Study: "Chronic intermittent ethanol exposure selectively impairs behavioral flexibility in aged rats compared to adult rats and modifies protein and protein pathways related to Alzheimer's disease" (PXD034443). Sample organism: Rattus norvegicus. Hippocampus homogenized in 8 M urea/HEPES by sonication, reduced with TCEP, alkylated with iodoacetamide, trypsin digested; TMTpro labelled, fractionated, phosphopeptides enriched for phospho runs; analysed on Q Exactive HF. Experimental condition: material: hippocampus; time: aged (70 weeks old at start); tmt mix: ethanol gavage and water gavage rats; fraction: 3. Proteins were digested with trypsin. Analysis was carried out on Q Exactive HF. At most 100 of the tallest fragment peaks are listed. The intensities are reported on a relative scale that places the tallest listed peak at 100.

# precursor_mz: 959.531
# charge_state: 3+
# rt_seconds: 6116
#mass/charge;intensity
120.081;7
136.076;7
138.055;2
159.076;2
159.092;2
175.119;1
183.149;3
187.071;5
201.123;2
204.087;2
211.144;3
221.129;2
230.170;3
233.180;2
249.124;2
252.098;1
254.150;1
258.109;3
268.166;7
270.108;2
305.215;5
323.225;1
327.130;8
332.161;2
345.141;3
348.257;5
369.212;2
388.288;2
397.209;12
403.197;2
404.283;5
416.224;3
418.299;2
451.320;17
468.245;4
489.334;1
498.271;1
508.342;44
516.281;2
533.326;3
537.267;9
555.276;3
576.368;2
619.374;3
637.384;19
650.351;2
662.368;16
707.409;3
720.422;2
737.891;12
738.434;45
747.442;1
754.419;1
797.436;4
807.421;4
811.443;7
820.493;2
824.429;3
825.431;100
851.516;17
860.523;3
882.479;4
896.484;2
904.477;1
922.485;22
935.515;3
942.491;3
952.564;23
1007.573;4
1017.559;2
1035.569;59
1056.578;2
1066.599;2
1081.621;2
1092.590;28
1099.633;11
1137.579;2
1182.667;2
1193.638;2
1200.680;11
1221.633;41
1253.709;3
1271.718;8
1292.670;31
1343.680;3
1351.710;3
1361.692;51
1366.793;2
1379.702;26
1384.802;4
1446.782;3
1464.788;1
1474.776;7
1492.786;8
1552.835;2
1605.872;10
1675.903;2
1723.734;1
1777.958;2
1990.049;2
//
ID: (+304.21)-VEEYPIGEASILATFTITEGK(+304.21) (99%)
Modifications: a TMTpro tag on the N-terminus and a TMTpro tag on K21; Share of listed intensity explained: 85%; Bonds covered: 20 of 20; Protein's organism: Rattus norvegicus; Order not fixed by the main ion series: none
Fragment annotation: imm. F = 120.081, imm. Y = 136.076, internal-AS = 159.076, internal-PI-CO = 183.149, internal-GE = 187.071, internal-SI = 201.123, internal-PI = 211.144, internal-TF-CO = 221.129, internal-TF = 249.124, internal-GEA = 258.109, internal-PIG = 268.166, whole tag = 305.215, internal-GEAS = 345.141, internal-PIGE = 397.209, b1 = 404.283, y1 = 451.320, internal-PIGEA = 468.245, y2 = 508.342, b2 = 533.326, internal-PIGEAS = 555.276, y3-H2O = 619.374, y3 = 637.384, b3 = 662.368, y4-H2O = 720.422, y4 = 738.434, a4 = 797.436, b4-H2O = 807.421, b4 = 825.431, y5 = 851.516, b5-H2O = 904.477, b5 = 922.485, y6 = 952.564, a6 = 1007.573, b6-H2O = 1017.559, b6 = 1035.569, y7-H2O = 1081.621, b7 = 1092.590, y7 = 1099.633, y8-H2O = 1182.667, a8 = 1193.638, y8 = 1200.680, b8 = 1221.633, y9-H2O = 1253.709, y9 = 1271.718, b9 = 1292.670, a10 = 1351.710, b10-H2O = 1361.692, y10-H2O = 1366.793, b10 = 1379.702, y10 = 1384.802, a11 = 1464.788, b11-H2O = 1474.776, b11 = 1492.786, b12 = 1605.872, b14 = 1777.958